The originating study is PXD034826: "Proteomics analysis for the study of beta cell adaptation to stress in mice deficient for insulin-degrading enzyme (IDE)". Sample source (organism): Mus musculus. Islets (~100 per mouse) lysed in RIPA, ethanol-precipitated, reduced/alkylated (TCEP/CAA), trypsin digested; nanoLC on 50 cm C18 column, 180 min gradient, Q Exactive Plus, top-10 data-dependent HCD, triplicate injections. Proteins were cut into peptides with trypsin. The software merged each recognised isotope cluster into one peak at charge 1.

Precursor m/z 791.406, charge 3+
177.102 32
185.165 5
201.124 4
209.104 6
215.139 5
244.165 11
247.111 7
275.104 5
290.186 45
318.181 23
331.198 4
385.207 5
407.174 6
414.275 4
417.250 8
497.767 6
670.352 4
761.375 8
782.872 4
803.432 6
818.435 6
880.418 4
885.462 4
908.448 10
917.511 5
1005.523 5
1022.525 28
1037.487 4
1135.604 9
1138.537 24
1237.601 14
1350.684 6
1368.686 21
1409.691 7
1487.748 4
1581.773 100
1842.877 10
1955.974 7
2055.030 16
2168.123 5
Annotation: y2 +PK = 244.165 | y3 +S = 331.198 | y7 = 761.375 | y8 +F = 908.448 | y9 +E = 1037.487 | y10 +T = 1138.537 | y11 +V = 1237.601 | y12 +L = 1350.684 | y13 +H = 1487.748 | y16 +HSM = 1842.877 | y17 +I = 1955.974 | y18 +V = 2055.030 | y19 +L = 2168.123 | b2 +(+57.02)-FL = 318.181 | b3 +V = 417.250 | b7 = 885.462 | b8 +H = 1022.525 | b9 +L = 1135.604 | a1 = 177.102 | a2 = 290.186 | int. VT = 201.124
Peptide call: (+57.02)-FLVIHSMHLVTEFNSQTSPK, fairly high
Modified residues: carbamidomethylation on the N-terminus; Molecular formula: C107H166N28O31S; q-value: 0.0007; Organism: Mus musculus; Observed mass: 2371.196 Da; Order not shown by the fragments: H5-M7, N14-T17, P19-K20